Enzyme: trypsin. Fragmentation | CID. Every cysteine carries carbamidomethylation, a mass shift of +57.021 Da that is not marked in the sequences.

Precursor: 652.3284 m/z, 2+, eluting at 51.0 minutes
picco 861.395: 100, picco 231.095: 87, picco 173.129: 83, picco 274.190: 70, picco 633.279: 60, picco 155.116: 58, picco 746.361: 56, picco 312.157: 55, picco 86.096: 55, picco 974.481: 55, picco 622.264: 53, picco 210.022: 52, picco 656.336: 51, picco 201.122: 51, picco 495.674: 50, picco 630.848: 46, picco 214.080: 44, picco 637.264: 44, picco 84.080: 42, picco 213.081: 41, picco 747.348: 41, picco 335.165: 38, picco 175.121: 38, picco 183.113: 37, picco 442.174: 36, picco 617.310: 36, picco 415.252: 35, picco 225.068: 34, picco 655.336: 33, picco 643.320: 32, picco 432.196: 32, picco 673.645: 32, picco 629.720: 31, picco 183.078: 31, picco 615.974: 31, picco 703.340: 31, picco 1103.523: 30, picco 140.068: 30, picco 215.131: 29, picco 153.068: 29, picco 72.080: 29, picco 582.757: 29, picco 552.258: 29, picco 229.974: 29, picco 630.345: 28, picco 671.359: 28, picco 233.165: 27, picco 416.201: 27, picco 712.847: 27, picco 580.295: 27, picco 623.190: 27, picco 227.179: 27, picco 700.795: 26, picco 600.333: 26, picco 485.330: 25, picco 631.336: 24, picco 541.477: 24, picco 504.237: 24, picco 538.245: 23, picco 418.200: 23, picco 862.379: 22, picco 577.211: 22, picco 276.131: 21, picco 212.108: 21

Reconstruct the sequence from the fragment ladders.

Given a precursor m/z of 652.3284 and a charge of 2+, the neutral mass equals 1302.642 Da.

From the C-terminus, the y series, with water plus one proton (19.018) as its origin:
y1 175.121: +156.103 = R
y2 274.190: +99.069 = V
y4 504.237: +230.047 = a gap consistent with D + D
y5 633.279: +129.042 = E
y6 746.361: +113.082 = L/I
y7 861.395: +115.034 = D
y8 974.481: +113.086 = L/I
y9 1103.523: +129.042 = E
Final y -> MH+: 200.13 = tentatively L/I + S, or T + V, order unknown

b series, read from the N-terminus, starting from a proton (1.007):
b2 201.122: +200.115 = tentatively L/I + S, or T + V, order unknown
b ion 671.359: +470.237 = an unresolved gap

Partial sequence: <gap 200.115>ELDLE<gap 230.047>VR. Read L as L or I.

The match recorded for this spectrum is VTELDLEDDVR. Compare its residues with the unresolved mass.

200.115 = VT (calculated 200.116)
230.047 = DD (calculated 230.054)
Peptide mass: 1302.630 Da (calculated).

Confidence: high, 90%
What each peak is:
72.08 → imm. V
86.10 → imm. L/I
173.13 → a2
175.12 → y1
183.11 → b2-H2O
201.12 → b2
274.19 → y2
312.16 → b3-H2O
504.24 → y4
552.26 → y9++
633.28 → y5
643.32 → parent-H2O++
671.36 → b6
746.36 → y6
861.40 → y7
974.48 → y8
1103.52 → y9